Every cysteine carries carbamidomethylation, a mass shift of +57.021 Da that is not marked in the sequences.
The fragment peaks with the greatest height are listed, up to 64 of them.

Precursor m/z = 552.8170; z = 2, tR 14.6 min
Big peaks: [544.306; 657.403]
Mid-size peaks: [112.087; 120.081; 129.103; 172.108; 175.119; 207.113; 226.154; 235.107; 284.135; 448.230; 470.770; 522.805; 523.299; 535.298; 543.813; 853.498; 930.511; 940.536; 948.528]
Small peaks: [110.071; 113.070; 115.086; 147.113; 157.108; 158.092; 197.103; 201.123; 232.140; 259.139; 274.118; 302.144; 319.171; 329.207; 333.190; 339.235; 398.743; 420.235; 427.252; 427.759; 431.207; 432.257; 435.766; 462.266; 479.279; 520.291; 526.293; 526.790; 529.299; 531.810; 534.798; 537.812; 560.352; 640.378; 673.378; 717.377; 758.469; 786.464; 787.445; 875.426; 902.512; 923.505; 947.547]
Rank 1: FSGRPKLSGR 0.99
Mods: none
Calculated mass: 1103.6200 Da
Precursor error: -0.5 ppm
Bond coverage: 8 of 9
Order not fixed by the main ion series: G3-R4
Annotated peaks: imm(R-NH3) (112.087) | imm(F) (120.081) | y1-H2O (157.108) | y1-NH3 (158.092) | y1 (175.119) | int LS (201.123) | a2 (207.113) | int PK (226.154) | y2 (232.140) | b2 (235.107) | b3-H2O (274.118) | y3-NH3 (302.144) | y3 (319.171) | y6(2+) (329.207) | y7-NH3(2+) (398.743) | a4 (420.235) | y8-NH3(2+) (427.252) | b4-NH3 (431.207) | y4 (432.257) | y8(2+) (435.766) | b4 (448.230) | y9-NH3(2+) (470.770) | y9(2+) (479.279) | precursor-H2O(2+) (543.813) | precursor-NH3(2+) (544.306) | y5 (560.352) | y6-NH3 (640.378) | y6 (657.403) | b6 (673.378) | a7 (758.469) | b7 (786.464) | y8-NH3 (853.498) | b9 (930.511) | y9-NH3 (940.536)

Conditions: Experimental condition: run type: standard. The spectra were recorded with HCD fragmentation. These are synthetic peptides, not a digest.